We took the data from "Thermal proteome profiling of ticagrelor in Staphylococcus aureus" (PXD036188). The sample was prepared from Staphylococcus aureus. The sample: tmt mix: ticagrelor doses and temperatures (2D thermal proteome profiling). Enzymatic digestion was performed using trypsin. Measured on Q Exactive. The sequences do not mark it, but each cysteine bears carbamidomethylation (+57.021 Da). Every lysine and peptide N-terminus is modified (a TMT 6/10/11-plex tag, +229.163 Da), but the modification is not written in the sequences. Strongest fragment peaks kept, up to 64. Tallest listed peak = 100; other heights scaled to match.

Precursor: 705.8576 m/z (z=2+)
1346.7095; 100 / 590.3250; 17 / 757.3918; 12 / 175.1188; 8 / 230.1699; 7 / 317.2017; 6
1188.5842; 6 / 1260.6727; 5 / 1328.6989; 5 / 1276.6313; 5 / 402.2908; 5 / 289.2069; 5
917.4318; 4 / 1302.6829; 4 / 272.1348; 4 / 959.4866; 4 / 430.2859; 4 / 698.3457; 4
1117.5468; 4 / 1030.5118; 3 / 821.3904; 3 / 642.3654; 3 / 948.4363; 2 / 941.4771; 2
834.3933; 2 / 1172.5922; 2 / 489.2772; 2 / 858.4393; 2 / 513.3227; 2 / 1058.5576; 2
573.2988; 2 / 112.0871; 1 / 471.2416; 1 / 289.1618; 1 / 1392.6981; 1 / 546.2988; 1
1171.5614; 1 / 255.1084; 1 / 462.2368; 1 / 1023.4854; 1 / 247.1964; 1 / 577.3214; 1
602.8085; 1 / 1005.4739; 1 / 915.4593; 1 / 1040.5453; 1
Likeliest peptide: SLM[+15.9949]EDTTVNR - confident, 99%
Chemical formula: C54[13C]4H100N15[15N]O22S; Theoretical neutral mass: 1409.7023 Da; Error: -1.2 ppm; Intensity explained: 41%; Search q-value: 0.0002; Order not shown by the fragments: E4-D5
Assignments:
1346.7095; 100 = ? / 590.3250; 17 = y5 / 757.3918; 12 = b5-CH4SO / 175.1188; 8 = y1 / 230.1699; 7 = cleaved tag / 317.2017; 6 = b1
1188.5842; 6 = ? / 1260.6727; 5 = ? / 1328.6989; 5 = ? / 1276.6313; 5 = ? / 402.2908; 5 = a2 / 289.2069; 5 = a1
917.4318; 4 = y8-CH4SO / 1302.6829; 4 = ? / 272.1348; 4 = y2-NH3 / 959.4866; 4 = b7-CH4SO / 430.2859; 4 = b2 / 698.3457; 4 = ?
1117.5468; 4 = ? / 1030.5118; 3 = y9-CH4SO / 821.3904; 3 = b5 / 642.3654; 3 = b4-CH4SO / 948.4363; 2 = ? / 941.4771; 2 = ?
834.3933; 2 = y7 / 1172.5922; 2 = b9-CH4SO / 489.2772; 2 = y4 / 858.4393; 2 = b6-CH4SO / 513.3227; 2 = b3-CH4SO / 1058.5576; 2 = b8-CH4SO
573.2988; 2 = y5-NH3 / 112.0871; 1 = R-NH3 immonium / 471.2416; 1 = ? / 289.1618; 1 = y2 / 1392.6981; 1 = ? / 546.2988; 1 = ?
1171.5614; 1 = ? / 255.1084; 1 = ? / 462.2368; 1 = ? / 1023.4854; 1 = b7 / 247.1964; 1 = ? / 577.3214; 1 = b3
602.8085; 1 = ? / 1005.4739; 1 = b7-H2O / 915.4593; 1 = ? / 1040.5453; 1 = ?